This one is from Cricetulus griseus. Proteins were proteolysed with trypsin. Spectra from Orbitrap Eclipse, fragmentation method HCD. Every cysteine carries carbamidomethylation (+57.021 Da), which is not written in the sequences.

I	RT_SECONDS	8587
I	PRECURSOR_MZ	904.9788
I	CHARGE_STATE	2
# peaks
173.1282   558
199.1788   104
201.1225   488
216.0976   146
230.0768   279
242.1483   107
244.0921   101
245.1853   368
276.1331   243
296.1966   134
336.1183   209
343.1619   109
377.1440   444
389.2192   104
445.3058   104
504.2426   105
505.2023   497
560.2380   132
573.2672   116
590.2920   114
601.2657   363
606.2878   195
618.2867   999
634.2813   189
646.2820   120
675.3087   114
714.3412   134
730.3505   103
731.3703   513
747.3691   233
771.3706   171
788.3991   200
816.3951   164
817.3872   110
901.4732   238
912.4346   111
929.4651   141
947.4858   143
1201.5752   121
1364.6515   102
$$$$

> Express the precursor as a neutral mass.
1807.943 Da. Working: subtract the proton mass 1.00728 from the m/z, then multiply by 2.

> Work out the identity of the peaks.
- 173.1282: int LS-CO
- 201.1225: int LS
- 216.0976: int QD-CO
- 230.0768: b(2)
- 242.1483: int QL
- 244.0921: int QD
- 245.1853: y(2)
- 276.1331: int FQ
- 336.1183: int DGY
- 377.1440: b(3)
- 389.2192: int FQL
- 445.3058: y(4)
- 504.2426: int DFQL
- 505.2023: b(4)
- 590.2920: a(5)
- 601.2657: b(5)-NH3
- 618.2867: b(5)
- 714.3412: b(6)-NH3
- 731.3703: b(6)
- 771.3706: b(7)-NH3
- 788.3991: b(7)
- 901.4732: b(8)
- 1201.5752: b(11)
- 1364.6515: b(12)

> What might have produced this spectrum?
* NDFQLIGIQDGYLSLL, probability 90%

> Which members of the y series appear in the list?
y2 and y4.

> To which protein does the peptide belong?
Eukaryotic translation initiation factor 5A-1-like protein (H671_1g1457, A0A061IN17), residues 170 to 185 (shared; other genes: 3).

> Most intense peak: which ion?
The ion b(5) gives the peak at m/z 618.2867; it corresponds to the first 5 residues (NDFQL), charge 1+.